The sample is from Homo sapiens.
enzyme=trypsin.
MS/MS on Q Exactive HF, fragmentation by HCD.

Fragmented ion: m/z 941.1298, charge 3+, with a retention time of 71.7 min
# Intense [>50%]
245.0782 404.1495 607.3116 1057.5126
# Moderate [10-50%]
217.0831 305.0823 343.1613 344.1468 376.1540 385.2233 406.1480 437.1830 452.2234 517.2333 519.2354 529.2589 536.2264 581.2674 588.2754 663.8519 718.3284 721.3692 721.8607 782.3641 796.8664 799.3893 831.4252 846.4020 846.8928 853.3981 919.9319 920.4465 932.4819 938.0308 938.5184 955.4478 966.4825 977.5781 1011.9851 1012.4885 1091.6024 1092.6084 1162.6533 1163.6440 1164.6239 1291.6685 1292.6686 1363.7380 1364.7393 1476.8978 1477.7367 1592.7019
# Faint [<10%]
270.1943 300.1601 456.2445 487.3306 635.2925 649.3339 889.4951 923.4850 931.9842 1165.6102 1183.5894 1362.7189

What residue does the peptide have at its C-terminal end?
R = arginine.

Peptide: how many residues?
It has 23 residues.

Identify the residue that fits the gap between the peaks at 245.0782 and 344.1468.
Spacing 99.0686 -> valine (V), residue mass 99.0684.

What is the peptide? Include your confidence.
{"DEVLDNLLAFVC(+47.98)DIRPEIHENYR": "90%"}

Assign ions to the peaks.
a_2+ 217.0831; b_2+ 245.0782; internal IR 270.1943; internal LDN 343.1613; b_3+ 344.1468; internal DIR 385.2233; y_3+ 452.2234; internal LDNL 456.2445; y_8++ 529.2589; y_4+ 581.2674; y_9++ 607.3116; y_10++ 663.8519; y_5+ 718.3284; y_11++ 721.3692; b_7-NH3+ 782.3641; y_12++ 796.8664; b_7+ 799.3893; y_6+ 831.4252; y_13++ 846.4020; y_14++ 919.9319; y_15++ 955.4478; b_9-NH3+ 966.4825; y_16++ 1011.9851; y_16++ M+1 1012.4885; y_8+ 1057.5126; y_12+ 1592.7019

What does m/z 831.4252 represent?
The ion y_6+ gives the peak at m/z 831.4252; it corresponds to the last 6 residues (IHENYR), charge 1+.

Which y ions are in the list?
y3, y4, y5, y6, y8, y9, y10, y11, y12, y13, y14, y15 and y16.